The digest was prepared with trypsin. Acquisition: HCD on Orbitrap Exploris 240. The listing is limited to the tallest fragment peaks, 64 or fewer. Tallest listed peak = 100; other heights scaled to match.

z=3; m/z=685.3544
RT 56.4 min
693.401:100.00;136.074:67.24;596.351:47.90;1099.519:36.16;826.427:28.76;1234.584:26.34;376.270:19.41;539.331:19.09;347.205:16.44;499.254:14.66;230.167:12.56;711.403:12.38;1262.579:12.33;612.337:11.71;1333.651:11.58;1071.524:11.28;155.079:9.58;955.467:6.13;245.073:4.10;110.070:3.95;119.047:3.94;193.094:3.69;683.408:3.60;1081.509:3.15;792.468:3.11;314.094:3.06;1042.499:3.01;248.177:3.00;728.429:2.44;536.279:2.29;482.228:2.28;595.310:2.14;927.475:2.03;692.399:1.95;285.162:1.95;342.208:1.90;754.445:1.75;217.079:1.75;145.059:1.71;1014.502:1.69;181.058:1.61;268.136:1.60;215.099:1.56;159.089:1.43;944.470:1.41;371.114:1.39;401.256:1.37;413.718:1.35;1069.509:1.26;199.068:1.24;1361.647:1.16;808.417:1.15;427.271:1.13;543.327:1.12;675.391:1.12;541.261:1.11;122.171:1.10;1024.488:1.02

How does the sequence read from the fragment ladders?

Charge 3+ and m/z 685.3544 put the neutral mass of the precursor at 2053.041 Da.

Take water plus a proton (19.018) as the start and read the y series from the C-terminus:
y1 376.270: +357.252 = K(+229.16)
y2 539.331: +163.061 = Y
y3 596.351: +57.020 = G
y4 693.401: +97.050 = P
y5 792.468: +99.067 = V
How far from the last y ion to MH+? 1261.58 = an unread stretch

From a start of one proton (1.007), the b ions read from the N-terminal end:
b ion 285.162: +284.155 = a gap consistent with Q + R
b ion 499.254: +214.092 = a gap consistent with D + V
b ion 612.337: +113.083 = L/I
b ion 711.403: +99.066 = V
b ion 826.427: +115.024 = D
b ion 955.467: +129.040 = E
b ion 1042.499: +87.032 = S
b ion 1099.519: +57.020 = G
b ion 1262.579: +163.060 = Y
b ion 1361.647: +99.068 = V

That gives [284.155][214.092]LVDESGYVPGYK[TMT6plex]; these steps do not settle the rest. Read L as L or I.

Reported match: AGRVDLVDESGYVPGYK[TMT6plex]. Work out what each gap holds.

284.155 = AGR (calculated 284.160)
214.092 = VD (calculated 214.095)
Its calculated mass is 2053.068 Da, and the precursor gives 2053.041.

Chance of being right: 99%
Peak annotations: [(136.07, "imm(Y)"), (145.06, "SG internal"), (155.08, "PG internal"), (199.07, "ES-18 internal"), (215.10, "VD internal"), (217.08, "ES internal"), (230.17, "whole tag"), (245.07, "DE internal"), (268.14, "b3-17"), (285.16, "b3"), (347.21, "y4^2"), (376.27, "y1"), (413.72, "b8^2"), (482.23, "b5-17"), (499.25, "b5"), (539.33, "y2"), (541.26, "b11-18^2"), (595.31, "b6-17"), (596.35, "y3"), (612.34, "b6"), (675.39, "y4-18"), (683.41, "a7"), (693.40, "y4"), (711.40, "b7"), (792.47, "y5"), (808.42, "b8-18"), (826.43, "b8"), (927.48, "a9"), (955.47, "b9"), (1014.50, "a10"), (1024.49, "b10-18"), (1042.50, "b10"), (1071.52, "a11"), (1081.51, "b11-18"), (1099.52, "b11"), (1234.58, "a12"), (1262.58, "b12"), (1333.65, "a13"), (1361.65, "b13")]